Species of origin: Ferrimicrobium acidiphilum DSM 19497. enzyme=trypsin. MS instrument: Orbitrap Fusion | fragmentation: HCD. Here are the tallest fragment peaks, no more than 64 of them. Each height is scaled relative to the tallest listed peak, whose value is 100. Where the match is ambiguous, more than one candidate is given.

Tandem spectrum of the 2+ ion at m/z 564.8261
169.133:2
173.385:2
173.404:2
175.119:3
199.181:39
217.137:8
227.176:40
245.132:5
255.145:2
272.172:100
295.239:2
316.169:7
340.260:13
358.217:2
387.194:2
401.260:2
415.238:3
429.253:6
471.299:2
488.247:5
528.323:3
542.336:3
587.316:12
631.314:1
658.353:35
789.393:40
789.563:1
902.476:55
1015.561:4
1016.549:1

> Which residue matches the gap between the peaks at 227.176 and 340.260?
A difference of 113.084 is observed; it matches leucine or isoleucine (L/I), residue mass 113.084.

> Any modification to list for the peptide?
No, nothing to report.

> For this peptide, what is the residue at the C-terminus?
R, arginine.

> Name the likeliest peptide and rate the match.
IIIMAVTDPR - confident, 99%

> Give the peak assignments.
{"175.119": "y1", "199.181": "a2", "217.137": "internal-IM-CO", "227.176": "b2", "245.132": "internal-IM", "255.145": "y2-NH3", "272.172": "y2", "316.169": "internal-IMA", "340.260": "b3", "358.217": "internal-IIM", "415.238": "internal-IMAV", "429.253": "internal-IIMA", "471.299": "b4", "488.247": "y4", "542.336": "b5", "587.316": "y5", "658.353": "y6", "789.393": "y7", "902.476": "y8", "1015.561": "y9"}

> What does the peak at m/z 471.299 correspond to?
Peak m/z 471.299 -> b4: the first 4 residues (IIIM), charge 1+.